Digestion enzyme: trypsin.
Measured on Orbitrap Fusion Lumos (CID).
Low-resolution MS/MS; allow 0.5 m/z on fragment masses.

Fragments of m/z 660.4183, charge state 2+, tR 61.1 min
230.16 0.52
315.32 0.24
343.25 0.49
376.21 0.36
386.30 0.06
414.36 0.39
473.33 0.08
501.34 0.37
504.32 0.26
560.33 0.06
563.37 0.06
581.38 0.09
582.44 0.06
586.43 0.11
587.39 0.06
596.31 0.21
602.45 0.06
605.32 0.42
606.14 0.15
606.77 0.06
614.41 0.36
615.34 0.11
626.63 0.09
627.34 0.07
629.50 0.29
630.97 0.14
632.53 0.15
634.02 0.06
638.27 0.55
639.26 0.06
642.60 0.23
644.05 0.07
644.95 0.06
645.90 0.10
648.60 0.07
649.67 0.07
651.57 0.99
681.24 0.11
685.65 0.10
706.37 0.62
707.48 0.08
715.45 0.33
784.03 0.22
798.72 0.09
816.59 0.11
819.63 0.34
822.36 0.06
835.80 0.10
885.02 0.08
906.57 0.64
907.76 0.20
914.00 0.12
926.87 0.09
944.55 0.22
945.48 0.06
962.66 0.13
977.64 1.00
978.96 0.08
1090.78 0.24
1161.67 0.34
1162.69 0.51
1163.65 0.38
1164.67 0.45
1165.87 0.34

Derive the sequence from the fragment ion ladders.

In neutral form, the 2+ precursor at m/z 660.4183 has a mass of 1318.822 Da.

From a start of water plus a proton (19.018), the y ions read from the C-terminal end:
y1 376.21: +357.19 = K(+229.16)
y2 504.32: +128.11 = Q
y3 605.32: +101.00 = T
y4 706.37: +101.05 = T
y5 819.63: +113.26 = L/I
y6 906.57: +86.94 = S
y7 977.64: +71.07 = A
From the last y ion to the whole peptide (MH+): 342.19 = L/I with the terminal +229.16

The b-ion series, read from the N-terminus, with a start of 1.007 (one proton):
b1 343.25: +342.24 = L/I with the terminal +229.16
b2 414.36: +71.11 = A
b3 501.34: +86.98 = S
b4 614.41: +113.07 = L/I
b5 715.45: +101.04 = T
b6 816.59: +101.14 = T
b7 944.55: +127.96 = Q
Subtract the last b ion from the whole peptide (MH+, less water): 357.27 = K(+229.16)

The matched peptide reads [TMT6plex]-LASLTTQK[TMT6plex] and has a calculated mass of 1318.823 Da. The mass differences alone cannot distinguish L from I.

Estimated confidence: almost certain
Marked peaks: 315.32 a1, 343.25 b1, 376.21 y1, 386.30 a2, 414.36 b2, 473.33 a3, 501.34 b3, 504.32 y2, 586.43 a4, 596.31 b4-H2O, 605.32 y3, 606.14 y3 M+1, 614.41 b4, 615.34 b4 M+1, 651.57 precursor-H2O++, 706.37 y4, 707.48 y4 M+1, 715.45 b5, 816.59 b6, 819.63 y5, 906.57 y6, 907.76 y6 M+1, 944.55 b7, 945.48 b7 M+1, 977.64 y7